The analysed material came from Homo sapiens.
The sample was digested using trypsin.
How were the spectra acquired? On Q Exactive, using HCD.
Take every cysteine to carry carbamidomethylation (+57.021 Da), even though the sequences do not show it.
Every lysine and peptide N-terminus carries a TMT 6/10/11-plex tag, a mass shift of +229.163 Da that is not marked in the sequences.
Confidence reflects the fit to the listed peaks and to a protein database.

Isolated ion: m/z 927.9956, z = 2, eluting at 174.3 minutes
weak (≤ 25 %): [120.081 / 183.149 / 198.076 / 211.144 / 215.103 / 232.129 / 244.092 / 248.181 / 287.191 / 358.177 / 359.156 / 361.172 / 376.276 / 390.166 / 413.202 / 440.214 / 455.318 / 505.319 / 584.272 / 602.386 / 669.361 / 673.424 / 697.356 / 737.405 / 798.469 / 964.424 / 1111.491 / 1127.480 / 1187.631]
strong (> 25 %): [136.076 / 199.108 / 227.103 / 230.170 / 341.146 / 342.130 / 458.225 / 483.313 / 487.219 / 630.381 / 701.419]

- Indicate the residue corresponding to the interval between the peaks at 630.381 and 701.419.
  A gap of 71.038 fits alanine (A), residue mass 71.037.

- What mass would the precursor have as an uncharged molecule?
  By the relation M = (m/z − 1.00728) × 2, M is 1853.977 Da.

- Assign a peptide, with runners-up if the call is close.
  GPVFAPPYEPLPENV, probability 99%

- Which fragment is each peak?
  120.08 is immonium F, 136.08 is immonium Y, 183.15 is PL-CO internal, 199.11 is EP-CO internal, 211.14 is PL internal, 215.10 is y2-NH3+, 227.10 is EP internal, 230.17 is intact tag, 232.13 is y2+, 244.09 is EN internal, 287.19 is b1+, 341.15 is PEN internal, 358.18 is PPY internal, 361.17 is y3+, 390.17 is PYE internal, 440.21 is y4-H2O+, 455.32 is a3+, 458.23 is y4+, 483.31 is b3+, 487.22 is PPYE internal, 584.27 is PPYEP internal, 602.39 is a4+, 630.38 is b4+, 673.42 is a5+, 697.36 is PPYEPL internal, 701.42 is b5+, 798.47 is b6+, 1187.63 is b9+

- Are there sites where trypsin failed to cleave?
  No missed sites.